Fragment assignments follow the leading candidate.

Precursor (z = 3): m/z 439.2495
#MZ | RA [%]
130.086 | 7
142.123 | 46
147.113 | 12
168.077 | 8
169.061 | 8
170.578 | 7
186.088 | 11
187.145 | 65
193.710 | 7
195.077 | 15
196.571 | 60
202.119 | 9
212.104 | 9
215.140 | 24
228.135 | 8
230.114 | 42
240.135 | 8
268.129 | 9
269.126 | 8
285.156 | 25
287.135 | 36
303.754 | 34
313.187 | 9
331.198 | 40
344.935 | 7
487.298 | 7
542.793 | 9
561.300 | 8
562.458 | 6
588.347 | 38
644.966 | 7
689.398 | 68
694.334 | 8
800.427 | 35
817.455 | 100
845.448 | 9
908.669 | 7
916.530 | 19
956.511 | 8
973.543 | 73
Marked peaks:
y1: 147.113
y3: 331.198
y4: 487.298
y5: 588.347
y6: 689.398
y7: 817.455
y8: 916.530
y9: 973.543
b2: 215.140
y1-NH3: 130.086
y3-H2O: 313.187
y7-NH3: 800.427
y9-NH3: 956.511
y10-NH3++: 542.793
a2: 187.145
internal-QG: 186.088
internal-TQ-CO: 202.119
internal-TQ-H2O: 212.104
internal-VQ: 228.135
internal-TQ: 230.114
internal-TQG-H2O: 269.126
internal-QGV: 285.156
internal-TQG: 287.135
Plausible peptides:
- ITQGVQTTRPSK (99%)
Modified residues: none | Molecular formula: C55H98N18O19 | Monoisotopic mass: 1314.7256 Da | Intensity explained: 72% | Cleavages seen: 9 of 11 | Source protein: Immmunoglobulin lambda light chain variable region (IGL, A0A0A1E487) | Location: 180-191 | Precursor neutral mass: 1314.727 Da | Residues whose order the peaks leave open: I1-T2, P10-S11

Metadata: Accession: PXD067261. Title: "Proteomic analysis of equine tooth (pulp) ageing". The material is from Equus caballus. Cleaved with trypsin. Instrument used: Q Exactive HF.